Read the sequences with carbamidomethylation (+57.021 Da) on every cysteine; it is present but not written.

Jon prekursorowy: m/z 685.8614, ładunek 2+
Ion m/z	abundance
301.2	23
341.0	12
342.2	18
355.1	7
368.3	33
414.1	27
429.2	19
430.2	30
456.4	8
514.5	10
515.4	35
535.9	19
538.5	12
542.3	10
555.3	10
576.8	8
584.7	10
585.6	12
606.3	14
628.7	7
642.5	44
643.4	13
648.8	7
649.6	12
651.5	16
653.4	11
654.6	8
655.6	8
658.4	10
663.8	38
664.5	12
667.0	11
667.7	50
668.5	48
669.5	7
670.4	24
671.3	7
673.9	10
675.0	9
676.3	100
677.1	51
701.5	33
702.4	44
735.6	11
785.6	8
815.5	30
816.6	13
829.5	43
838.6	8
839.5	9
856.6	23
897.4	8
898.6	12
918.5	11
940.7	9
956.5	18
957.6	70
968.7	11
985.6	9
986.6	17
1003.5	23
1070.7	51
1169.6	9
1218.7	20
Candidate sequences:
#1 SNVIQQWFSQK[Label:13C(6)] (0.99)
Mods: a heavy SILAC label on K11; Elemental formula: C56[13C]6H93N17O18; Precursor mass error: -0.2 ppm; Cleavages seen: 9 of 10; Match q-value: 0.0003; Source protein: CD109 antigen (Cd109, Q8R422); Protein positions: 172-182; Residues the ladder does not order: S9-Q10
Fragment matches: 957.6 [y7]; 1070.7 [y8]; 642.5 [y10++]; 829.5 [y6]; 515.4 [y4]; 368.3 [y3]; 701.5 [y5]; 670.4 [b6]; 1003.5 [b8]; 856.6 [b7]; 301.2 [b3]; 1218.7 [b10]; 535.9 [y8++]; 986.6 [b8-NH3]; 585.6 [y9++]; 653.4 [b6-NH3]; 542.3 [b5]; 839.5 [b7-NH3]; 985.6 [b8-H2O]; 1169.6 [y9]; 838.6 [b7-H2O]; 671.3 [b6 iso1]

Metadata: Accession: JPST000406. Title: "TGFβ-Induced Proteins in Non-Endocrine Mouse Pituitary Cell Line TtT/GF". Organism: Mus musculus. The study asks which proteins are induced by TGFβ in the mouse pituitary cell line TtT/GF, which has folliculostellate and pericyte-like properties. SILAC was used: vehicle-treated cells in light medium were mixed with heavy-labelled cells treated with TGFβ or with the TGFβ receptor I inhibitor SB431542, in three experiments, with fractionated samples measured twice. Protein cleavage by trypsin. MS instrument: LTQ Orbitrap. Fragment masses are of low resolution, good to about 0.5 m/z.